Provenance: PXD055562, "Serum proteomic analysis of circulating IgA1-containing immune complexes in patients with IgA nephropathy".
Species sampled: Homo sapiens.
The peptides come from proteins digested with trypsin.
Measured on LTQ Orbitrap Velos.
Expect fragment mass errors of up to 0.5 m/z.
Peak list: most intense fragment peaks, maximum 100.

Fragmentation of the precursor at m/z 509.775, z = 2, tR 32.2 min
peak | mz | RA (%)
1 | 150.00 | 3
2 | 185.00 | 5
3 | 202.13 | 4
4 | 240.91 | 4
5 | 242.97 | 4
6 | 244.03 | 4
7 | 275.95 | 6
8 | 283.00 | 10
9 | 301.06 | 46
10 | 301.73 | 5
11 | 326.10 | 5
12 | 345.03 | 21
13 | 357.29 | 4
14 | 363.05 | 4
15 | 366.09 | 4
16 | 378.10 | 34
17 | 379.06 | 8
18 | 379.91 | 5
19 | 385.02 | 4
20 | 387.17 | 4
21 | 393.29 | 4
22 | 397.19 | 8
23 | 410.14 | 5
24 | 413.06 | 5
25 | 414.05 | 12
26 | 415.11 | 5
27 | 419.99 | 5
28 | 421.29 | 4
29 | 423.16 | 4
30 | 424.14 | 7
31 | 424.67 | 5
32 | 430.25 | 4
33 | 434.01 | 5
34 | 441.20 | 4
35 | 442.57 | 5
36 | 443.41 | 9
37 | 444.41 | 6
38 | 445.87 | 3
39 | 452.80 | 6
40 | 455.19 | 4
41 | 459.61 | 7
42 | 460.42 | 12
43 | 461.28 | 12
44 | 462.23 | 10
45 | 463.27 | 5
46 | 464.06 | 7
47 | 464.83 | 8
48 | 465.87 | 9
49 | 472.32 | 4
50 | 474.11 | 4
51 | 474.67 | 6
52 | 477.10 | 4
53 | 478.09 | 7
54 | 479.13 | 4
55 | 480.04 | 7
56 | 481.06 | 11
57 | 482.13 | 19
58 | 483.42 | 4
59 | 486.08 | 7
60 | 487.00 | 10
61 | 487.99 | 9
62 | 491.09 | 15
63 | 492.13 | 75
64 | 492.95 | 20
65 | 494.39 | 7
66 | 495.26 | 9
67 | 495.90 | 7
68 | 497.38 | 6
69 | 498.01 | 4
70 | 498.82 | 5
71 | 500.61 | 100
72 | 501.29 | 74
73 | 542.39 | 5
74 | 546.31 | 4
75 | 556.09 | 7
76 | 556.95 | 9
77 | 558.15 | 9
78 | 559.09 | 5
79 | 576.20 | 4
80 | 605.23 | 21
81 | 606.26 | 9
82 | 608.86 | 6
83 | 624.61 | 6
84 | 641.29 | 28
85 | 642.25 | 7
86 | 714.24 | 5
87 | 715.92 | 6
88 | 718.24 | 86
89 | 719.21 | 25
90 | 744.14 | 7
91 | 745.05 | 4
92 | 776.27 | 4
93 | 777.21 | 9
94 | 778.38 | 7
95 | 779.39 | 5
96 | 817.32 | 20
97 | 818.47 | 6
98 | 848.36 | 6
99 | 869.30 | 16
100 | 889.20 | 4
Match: NSVIKVPMM
Conf.: 0.99
Modified residues: none; Share of listed intensity explained: 40%; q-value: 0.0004; Precursor neutral mass: 1017.535 Da; Peptide ends: one end was not made by the enzyme; Stretches of unproven order: N1-S2, P7-M8
Peaks accounted for: 150.00 [y1], 185.00 [b2-NH3], 283.00 [b3-H2O], 301.06 [b3], 378.10 [y3], 379.06 [y3 13C], 414.05 [b4], 477.10 [y4], 500.61 [precursor-H2O 2+], 605.23 [y5], 606.26 [y5 13C], 641.29 [b6], 642.25 [b6 13C], 718.24 [y6], 719.21 [y6 13C], 817.32 [y7], 818.47 [y7 13C], 869.30 [b8]